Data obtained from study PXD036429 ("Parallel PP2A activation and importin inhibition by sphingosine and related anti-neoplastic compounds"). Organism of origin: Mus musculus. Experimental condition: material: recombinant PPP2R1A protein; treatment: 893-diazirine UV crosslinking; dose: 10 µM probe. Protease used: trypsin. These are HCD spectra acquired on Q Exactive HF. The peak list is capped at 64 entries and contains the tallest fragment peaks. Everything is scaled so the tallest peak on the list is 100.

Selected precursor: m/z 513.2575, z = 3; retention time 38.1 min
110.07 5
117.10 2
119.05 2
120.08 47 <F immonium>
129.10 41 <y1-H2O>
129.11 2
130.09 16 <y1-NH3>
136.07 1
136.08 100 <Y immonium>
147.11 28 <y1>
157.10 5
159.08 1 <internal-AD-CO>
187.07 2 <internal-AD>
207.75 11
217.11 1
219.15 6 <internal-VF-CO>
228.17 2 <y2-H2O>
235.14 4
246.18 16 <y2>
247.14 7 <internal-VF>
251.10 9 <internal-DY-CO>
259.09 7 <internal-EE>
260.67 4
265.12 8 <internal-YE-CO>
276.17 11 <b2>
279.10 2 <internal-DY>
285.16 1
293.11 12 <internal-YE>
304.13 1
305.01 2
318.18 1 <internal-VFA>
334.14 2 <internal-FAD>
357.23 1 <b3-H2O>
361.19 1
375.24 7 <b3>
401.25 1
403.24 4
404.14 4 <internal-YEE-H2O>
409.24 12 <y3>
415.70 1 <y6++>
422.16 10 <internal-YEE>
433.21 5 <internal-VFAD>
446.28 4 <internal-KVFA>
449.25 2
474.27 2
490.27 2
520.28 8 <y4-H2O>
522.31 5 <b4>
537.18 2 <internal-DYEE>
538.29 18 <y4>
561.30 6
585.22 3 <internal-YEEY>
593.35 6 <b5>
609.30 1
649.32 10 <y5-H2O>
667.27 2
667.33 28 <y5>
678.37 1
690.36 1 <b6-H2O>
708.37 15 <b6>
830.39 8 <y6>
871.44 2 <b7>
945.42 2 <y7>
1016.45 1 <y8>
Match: FKVFADYEEYVK
Certainty: almost certain
Alternative assignments: none close
Molecular formula: C75H104N14O21 | Monoisotopic mass: 1536.7500 Da | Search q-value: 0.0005 | Species: Oryctolagus cuniculus